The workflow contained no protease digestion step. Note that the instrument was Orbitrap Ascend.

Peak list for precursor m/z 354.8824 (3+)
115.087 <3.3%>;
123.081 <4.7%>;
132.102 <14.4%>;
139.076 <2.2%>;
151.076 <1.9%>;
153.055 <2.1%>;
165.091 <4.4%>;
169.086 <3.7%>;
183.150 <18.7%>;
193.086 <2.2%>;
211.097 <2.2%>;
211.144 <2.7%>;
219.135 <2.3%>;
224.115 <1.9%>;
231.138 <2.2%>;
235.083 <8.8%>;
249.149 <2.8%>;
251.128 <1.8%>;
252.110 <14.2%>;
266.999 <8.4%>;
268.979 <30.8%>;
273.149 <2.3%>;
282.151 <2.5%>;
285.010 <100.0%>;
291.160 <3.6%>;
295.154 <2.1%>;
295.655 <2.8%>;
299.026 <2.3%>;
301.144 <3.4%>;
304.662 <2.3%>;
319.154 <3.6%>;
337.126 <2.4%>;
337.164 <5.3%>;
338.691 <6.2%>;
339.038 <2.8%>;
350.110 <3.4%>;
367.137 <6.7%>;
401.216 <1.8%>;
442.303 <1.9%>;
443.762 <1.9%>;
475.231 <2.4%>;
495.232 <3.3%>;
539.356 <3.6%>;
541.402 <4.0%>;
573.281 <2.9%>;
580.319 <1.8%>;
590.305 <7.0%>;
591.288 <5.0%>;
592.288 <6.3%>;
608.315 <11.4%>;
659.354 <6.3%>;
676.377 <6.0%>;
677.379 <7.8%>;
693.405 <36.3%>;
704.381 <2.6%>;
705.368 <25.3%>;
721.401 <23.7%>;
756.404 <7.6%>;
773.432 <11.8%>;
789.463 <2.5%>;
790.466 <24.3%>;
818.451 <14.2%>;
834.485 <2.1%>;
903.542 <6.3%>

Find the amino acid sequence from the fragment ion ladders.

Precursor m/z 354.8824 at 3+ works out to 1061.625 Da neutral mass.

b-ion series, N-terminus onward, starting at 1.007 (a proton):
b2 252.110: +251.103 = perhaps H + N (order unknown)
b3 367.137: +115.027 = D
b4 495.232: +128.095 = K
b5 608.315: +113.083 = L/I
b6 721.401: +113.086 = L/I
b7 818.451: +97.050 = P
Step from the last b ion to MH+ less water: 226.17 = possibly L/I + L/I

Together the steps give <251.103>DKLLP<226.17>, with each open stretch written as its mass. I and L are not distinguished.

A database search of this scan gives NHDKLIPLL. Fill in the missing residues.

- NH: calculated 251.102, observed 251.103
- LL: calculated 226.168, observed 226.17
Total: 1061.623 Da calculated, 1061.625 Da from the precursor.

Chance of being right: 0.99
What each peak is:
693.405,a6
721.401,b6
132.102,y1
818.451,b7
252.110,b2
608.315,b5
235.083,b2-NH3
590.305,b5-H2O
367.137,b3
591.288,b5-NH3
350.110,b3-NH3
495.232,b4
295.655,b5-H2O 2+
304.662,b5 2+
224.115,a2
580.319,a5
401.216,b7-NH3 2+